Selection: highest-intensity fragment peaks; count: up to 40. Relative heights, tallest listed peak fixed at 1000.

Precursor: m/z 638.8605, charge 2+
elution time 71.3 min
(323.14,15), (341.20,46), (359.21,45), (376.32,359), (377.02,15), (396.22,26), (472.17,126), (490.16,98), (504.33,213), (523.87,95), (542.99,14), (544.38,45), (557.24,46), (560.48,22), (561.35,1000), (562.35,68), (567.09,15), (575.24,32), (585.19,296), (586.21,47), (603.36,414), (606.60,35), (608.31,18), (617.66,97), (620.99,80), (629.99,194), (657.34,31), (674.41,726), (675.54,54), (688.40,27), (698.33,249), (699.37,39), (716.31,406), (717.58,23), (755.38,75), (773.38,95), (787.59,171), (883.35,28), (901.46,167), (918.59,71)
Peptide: ETQMILGQK[TMT6plex]
Reliability: 99%
Modified residues: a TMT 6/10/11-plex tag on K9; Calculated monoisotopic mass: 1275.7060 Da; Precursor mass error: +0.4 ppm; Bonds covered: 7 of 8; Protein: 40S ribosomal protein S4 (PAPYR_1724, A0ABQ8UVP0); Protein positions: 60-68; Taxon: Paratrimastix pyriformis
Matched peaks:
* 341.20 = b3-H2O
* 376.32 = y1
* 472.17 = b4-H2O
* 490.16 = b4
* 504.33 = y2
* 523.87 = y7²⁺
* 544.38 = y3-NH3
* 561.35 = y3
* 562.35 = y3+i
* 575.24 = a5
* 585.19 = b5-H2O
* 603.36 = b5
* 629.99 = precursor-H2O²⁺
* 657.34 = y4-NH3
* 674.41 = y4
* 675.54 = y4+i
* 688.40 = a6
* 698.33 = b6-H2O
* 716.31 = b6
* 755.38 = b7-H2O
* 773.38 = b7
* 787.59 = y5
* 883.35 = b8-H2O
* 901.46 = b8
* 918.59 = y6

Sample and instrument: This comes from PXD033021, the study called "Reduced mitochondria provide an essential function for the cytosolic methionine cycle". The material is from Paratrimastix pyriformis. The sample: material: cells; tmt channels: differential centrifugation subcellular fractions (LOPIT). Proteins were cut into peptides with trypsin. These are CID spectra acquired on Orbitrap Fusion. The fragment scans are low resolution (about ±0.5 m/z).